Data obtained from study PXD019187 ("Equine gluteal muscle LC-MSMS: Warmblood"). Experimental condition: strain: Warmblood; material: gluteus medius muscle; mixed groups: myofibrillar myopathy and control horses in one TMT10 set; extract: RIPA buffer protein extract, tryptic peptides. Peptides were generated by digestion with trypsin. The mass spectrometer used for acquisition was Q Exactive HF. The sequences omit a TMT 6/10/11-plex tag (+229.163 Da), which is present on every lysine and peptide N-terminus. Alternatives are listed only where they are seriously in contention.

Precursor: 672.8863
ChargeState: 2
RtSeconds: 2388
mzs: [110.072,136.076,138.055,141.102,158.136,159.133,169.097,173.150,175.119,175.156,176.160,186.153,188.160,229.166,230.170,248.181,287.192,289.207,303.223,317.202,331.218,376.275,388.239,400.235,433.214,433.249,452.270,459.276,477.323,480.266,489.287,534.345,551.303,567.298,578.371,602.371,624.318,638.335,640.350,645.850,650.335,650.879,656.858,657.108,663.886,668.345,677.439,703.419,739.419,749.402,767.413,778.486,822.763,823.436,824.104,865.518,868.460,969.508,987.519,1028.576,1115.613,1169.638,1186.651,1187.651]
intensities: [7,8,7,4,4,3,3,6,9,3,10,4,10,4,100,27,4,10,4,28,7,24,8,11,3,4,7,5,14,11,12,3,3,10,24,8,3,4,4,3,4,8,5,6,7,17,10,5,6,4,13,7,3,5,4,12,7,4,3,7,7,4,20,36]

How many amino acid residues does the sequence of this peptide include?
The peptide is 8 residues long.

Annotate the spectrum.
136.076 -> imm. Y; 230.170 -> whole tag; 289.207 -> a1; 317.202 -> b1; 376.275 -> y1; 452.270 -> a2; 477.323 -> y2; 480.266 -> b2; 567.298 -> b3; 578.371 -> y3; 640.350 -> a4; 650.335 -> b4-H2O; 663.886 -> prec-H2O++; 668.345 -> b4; 677.439 -> y4; 739.419 -> a5; 749.402 -> b5-H2O; 767.413 -> b5; 778.486 -> y5; 865.518 -> y6; 868.460 -> b6; 969.508 -> b7; 1028.576 -> y7

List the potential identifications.
#1 SYSTVTTK, almost certain

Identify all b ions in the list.
b1, b2, b3, b4, b5, b6 and b7.

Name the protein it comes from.
Titin (TTN, A0A5F5PKC5), residues 21803 to 21810.